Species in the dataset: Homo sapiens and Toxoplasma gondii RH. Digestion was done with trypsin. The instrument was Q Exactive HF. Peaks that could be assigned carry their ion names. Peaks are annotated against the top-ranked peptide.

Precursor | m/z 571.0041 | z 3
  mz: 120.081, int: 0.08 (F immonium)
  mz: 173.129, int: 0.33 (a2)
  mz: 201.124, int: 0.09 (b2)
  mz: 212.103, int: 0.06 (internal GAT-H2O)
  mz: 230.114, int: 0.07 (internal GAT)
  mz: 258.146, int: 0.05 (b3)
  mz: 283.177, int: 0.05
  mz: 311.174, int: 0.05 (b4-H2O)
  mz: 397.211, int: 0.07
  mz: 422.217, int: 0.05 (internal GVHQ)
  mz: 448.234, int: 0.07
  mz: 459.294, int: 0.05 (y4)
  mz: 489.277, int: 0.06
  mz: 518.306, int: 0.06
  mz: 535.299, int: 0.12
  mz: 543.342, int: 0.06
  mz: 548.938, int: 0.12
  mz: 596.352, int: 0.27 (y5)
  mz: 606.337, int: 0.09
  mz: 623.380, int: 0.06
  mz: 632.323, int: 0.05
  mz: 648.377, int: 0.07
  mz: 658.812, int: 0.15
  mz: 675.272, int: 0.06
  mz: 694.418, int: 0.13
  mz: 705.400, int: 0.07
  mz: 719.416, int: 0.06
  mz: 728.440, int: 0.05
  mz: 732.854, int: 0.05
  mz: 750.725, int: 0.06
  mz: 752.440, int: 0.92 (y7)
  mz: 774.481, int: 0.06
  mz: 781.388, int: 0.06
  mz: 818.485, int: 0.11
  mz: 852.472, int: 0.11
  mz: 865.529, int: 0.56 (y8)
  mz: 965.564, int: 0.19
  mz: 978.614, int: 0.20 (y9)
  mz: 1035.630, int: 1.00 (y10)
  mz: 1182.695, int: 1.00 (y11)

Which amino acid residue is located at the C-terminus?
Lysine (K)

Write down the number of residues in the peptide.
Its length is 17 residues.

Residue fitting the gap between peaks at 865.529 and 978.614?
That is a gap of 113.085, so it matches leucine or isoleucine (L/I) (residue mass 113.084).

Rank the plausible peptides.
SLGATVFGLIGVHQLAK - 99%